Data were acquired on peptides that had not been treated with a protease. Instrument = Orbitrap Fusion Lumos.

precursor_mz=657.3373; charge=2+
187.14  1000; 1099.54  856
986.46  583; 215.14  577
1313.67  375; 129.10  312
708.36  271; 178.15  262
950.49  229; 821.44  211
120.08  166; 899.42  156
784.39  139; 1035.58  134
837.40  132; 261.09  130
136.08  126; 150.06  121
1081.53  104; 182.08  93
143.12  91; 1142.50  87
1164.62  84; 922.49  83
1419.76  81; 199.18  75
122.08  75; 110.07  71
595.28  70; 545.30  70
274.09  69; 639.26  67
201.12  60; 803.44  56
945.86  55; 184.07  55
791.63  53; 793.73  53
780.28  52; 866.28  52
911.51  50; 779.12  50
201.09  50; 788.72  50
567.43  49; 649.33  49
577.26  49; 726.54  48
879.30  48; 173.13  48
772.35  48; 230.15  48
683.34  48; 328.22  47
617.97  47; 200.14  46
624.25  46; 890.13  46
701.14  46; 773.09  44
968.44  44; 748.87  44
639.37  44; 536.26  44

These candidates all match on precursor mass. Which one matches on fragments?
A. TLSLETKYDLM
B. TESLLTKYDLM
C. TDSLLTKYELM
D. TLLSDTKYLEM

TLLSDTKYLEM, listed as D. b and y ions matched in the spectrum: 5 for A, 2 for B, 5 for C and 11 for D.

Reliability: secure
Interpreted peaks:
136.08	imm(Y)
150.06	y1
173.13	LS-CO internal
187.14	a2
201.12	LS internal
215.14	b2
230.15	TK internal
261.09	y2-H2O
328.22	b3
683.34	y5
784.39	y6
899.42	y7
922.49	b8
968.44	y8-H2O
986.46	y8
1035.58	b9
1081.53	y9-H2O
1099.54	y9
1164.62	b10
1313.67	prec